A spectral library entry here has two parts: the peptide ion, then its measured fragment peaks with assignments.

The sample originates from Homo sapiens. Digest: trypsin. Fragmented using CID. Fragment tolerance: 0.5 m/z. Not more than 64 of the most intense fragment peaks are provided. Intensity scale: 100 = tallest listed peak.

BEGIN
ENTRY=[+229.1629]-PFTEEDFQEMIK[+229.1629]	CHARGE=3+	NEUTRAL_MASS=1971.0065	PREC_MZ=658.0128
"Peak m/z","intensity","ion"
"375.22","4",""
"376.26","74","y(1)"
"377.21","13","y(1) 13C"
"447.19","3",""
"474.44","3",""
"475.30","3",""
"489.34","47","y(2)"
"490.34","14","y(2) 13C"
"491.29","6",""
"505.25","5",""
"528.30","3",""
"534.42","3",""
"548.56","15","b(7)²⁺"
"560.34","4",""
"569.84","3",""
"571.30","3",""
"573.26","3",""
"590.43","3",""
"592.79","6",""
"601.65","4",""
"602.48","4",""
"603.85","3",""
"607.85","3",""
"612.53","7",""
"616.58","6",""
"620.48","17","y(3)"
"621.47","6","y(3) 13C"
"622.44","5",""
"623.97","3",""
"632.21","6",""
"637.28","5",""
"638.16","3",""
"641.39","11",""
"642.69","10",""
"643.50","10",""
"646.43","8",""
"649.14","6",""
"649.85","5",""
"652.52","5",""
"668.38","8",""
"677.20","100","b(9)²⁺"
"689.36","5",""
"692.76","5",""
"704.36","3","b(4)"
"707.29","8",""
"708.08","8",""
"733.39","3",""
"734.34","6",""
"742.82","85","b(10)²⁺"
"744.07","4",""
"749.35","7","y(4)"
"750.48","3","y(4) 13C"
"752.31","4",""
"799.44","82",""
"807.36","5",""
"825.58","5",""
"859.02","3",""
"859.89","4",""
"924.52","4",""
"925.36","3",""
"948.40","7","b(6)"
"949.31","4","b(6) 13C"
"1095.55","7","b(7)"
"1137.80","5",""
END
How sure: 90%

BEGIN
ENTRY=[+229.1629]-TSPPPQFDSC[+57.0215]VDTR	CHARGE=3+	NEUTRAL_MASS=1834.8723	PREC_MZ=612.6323
"Peak m/z","intensity","ion"
"244.14","15",""
"249.35","5",""
"258.22","19","y(2)-H2O or b(3)²⁺"
"276.15","18","y(2)"
"306.67","18","b(4)²⁺"
"307.31","7",""
"355.48","12",""
"363.60","10",""
"364.26","4",""
"391.22","19","y(3)"
"392.21","4","y(3) 13C"
"400.26","6","b(2)-H2O"
"410.45","5",""
"418.14","41","b(2)"
"419.39","100","b(6)²⁺"
"484.47","10",""
"490.24","14","y(4)"
"491.27","16","y(8)-H2O²⁺"
"491.90","7",""
"492.98","86","b(7)²⁺"
"500.46","33","y(8)²⁺"
"501.54","4",""
"515.17","7","b(3)"
"550.21","15","b(8)²⁺"
"550.92","12",""
"584.92","6","b(9)-H2O²⁺"
"593.70","21","b(9)²⁺"
"594.31","17",""
"595.06","9",""
"601.01","39",""
"602.59","4",""
"604.06","28",""
"619.47","5",""
"650.30","11","y(5)"
"651.30","5","y(5) 13C"
"665.39","7",""
"673.80","5","b(10)²⁺"
"678.12","28",""
"682.22","5",""
"683.24","5",""
"709.89","8","y(12)²⁺"
"719.47","4",""
"723.31","5","b(11)²⁺"
"724.07","7",""
"737.32","27","y(6)"
"738.34","11","y(6) 13C"
"772.44","10",""
"781.06","7","b(12)²⁺"
"831.82","11","b(13)²⁺"
"834.23","4",""
"835.26","5","y(7)-NH3"
"837.37","22","b(6)"
"838.58","17",""
"852.30","27","y(7)"
"853.34","12","y(7) 13C"
"981.29","8",""
"982.30","4",""
"984.58","4","b(7)"
"999.44","29","y(8)"
"1000.52","18","y(8) 13C"
"1001.64","4",""
"1110.77","4",""
"1128.64","4",""
"1224.58","5","y(10)"
END
How sure: 99%